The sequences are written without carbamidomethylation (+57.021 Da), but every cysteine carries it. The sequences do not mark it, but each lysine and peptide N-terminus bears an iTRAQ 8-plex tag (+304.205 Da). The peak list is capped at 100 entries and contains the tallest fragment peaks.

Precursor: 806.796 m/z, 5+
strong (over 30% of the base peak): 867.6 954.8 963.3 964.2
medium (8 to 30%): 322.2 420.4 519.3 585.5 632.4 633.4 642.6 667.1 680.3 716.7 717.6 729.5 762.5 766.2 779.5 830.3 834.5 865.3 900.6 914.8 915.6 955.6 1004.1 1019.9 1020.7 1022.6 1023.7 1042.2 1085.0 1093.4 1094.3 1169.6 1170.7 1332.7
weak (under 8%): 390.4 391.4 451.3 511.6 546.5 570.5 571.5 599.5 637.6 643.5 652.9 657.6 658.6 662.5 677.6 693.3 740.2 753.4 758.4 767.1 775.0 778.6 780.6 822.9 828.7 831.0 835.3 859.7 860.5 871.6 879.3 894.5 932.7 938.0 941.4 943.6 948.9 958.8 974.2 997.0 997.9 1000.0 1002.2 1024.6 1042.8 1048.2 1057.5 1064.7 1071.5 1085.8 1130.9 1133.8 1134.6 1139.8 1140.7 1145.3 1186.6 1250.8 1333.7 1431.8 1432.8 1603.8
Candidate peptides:
* DVLM[Oxidation]QDFYVVESVFLPSEGSNLTPAHHYPDFR, 99%
Mods: oxidation on M4
Chemical formula: C177[13C]7H269N44[15N]O55S
Backbone bonds with an ion: 16 of 31
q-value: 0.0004
Observed mass: 4028.944 Da
Labelled peaks: {"322.2": "y2", "420.4": "b1", "519.3": "b2", "585.5": "b7²⁺", "632.4": "b3", "633.4": "b3 isotope", "642.6": "y17³⁺", "667.1": "b8²⁺", "680.3": "y5-NH3 or y18³⁺", "729.5": "y19³⁺", "762.5": "y20³⁺ or b4-NH3", "779.5": "b4", "780.6": "b4 isotope", "834.5": "y6", "835.3": "y6 isotope", "867.6": "y23³⁺", "914.8": "y16²⁺", "954.8": "y25³⁺", "963.3": "y17²⁺", "1019.9": "y18²⁺", "1022.6": "b6", "1023.7": "b6 isotope", "1042.2": "y27³⁺", "1093.4": "y19²⁺ or b16-H2O²⁺", "1169.6": "b7", "1170.7": "b7 isotope", "1250.8": "y22²⁺", "1332.7": "b8", "1333.7": "b8 isotope", "1431.8": "b9", "1432.8": "b9 isotope"}

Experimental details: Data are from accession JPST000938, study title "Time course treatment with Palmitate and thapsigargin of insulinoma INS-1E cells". This one is from Rattus rattus. Sample details: material: INS-1E insulinoma cells; strain: INS-1E. Peptides were produced with trypsin as the protease. Which instrument and fragmentation? LTQ Orbitrap Velos and CID. Low-resolution MS/MS; allow 0.5 m/z on fragment masses.